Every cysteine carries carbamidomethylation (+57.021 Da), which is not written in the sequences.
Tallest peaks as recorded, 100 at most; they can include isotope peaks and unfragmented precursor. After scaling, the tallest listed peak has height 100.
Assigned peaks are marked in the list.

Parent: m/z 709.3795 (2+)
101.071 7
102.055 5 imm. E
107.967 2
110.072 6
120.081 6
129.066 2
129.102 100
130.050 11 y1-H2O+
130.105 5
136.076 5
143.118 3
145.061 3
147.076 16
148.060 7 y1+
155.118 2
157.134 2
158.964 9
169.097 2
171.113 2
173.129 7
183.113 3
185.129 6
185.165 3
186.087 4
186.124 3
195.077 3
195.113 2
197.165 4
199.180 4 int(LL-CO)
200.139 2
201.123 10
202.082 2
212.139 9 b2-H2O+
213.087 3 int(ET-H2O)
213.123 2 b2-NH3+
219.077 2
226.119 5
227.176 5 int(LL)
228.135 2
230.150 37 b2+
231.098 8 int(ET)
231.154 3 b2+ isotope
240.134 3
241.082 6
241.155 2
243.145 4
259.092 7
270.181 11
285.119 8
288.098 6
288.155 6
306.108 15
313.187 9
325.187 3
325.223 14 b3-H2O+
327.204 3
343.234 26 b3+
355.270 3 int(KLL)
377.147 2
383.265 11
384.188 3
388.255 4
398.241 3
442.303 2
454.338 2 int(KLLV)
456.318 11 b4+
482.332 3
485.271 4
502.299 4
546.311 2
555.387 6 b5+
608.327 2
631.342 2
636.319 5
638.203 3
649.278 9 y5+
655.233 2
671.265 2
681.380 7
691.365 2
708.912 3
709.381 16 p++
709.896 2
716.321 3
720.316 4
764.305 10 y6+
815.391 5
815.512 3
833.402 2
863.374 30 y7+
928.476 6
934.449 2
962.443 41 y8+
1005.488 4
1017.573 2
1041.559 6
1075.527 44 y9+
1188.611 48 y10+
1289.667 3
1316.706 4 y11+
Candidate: TKLLVVDRETDE (0.99)
Calculated monoisotopic mass: 1416.7460 Da
Matched intensity: 46%
Backbone bonds with an ion: 8 of 11
Protein match: Na(+)/H(+) exchange regulatory cofactor NHE-RF1 (NHERF1, O14745)
Precursor neutral mass: 1416.744 Da
Stretches of unproven order: R8-D11

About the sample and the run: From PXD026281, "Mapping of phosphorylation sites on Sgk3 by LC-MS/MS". The sample derives from Homo sapiens. Conditions of this sample: strain: HEK 293T cells (expression host); material: purified recombinant Sgk3 protein; extract: GluC digest. Digest: Glu-C. Mass spectrometer: Q Exactive. These are deconvoluted peaks, so an ion of higher charge, the precursor included, can appear at its 1+ m/z.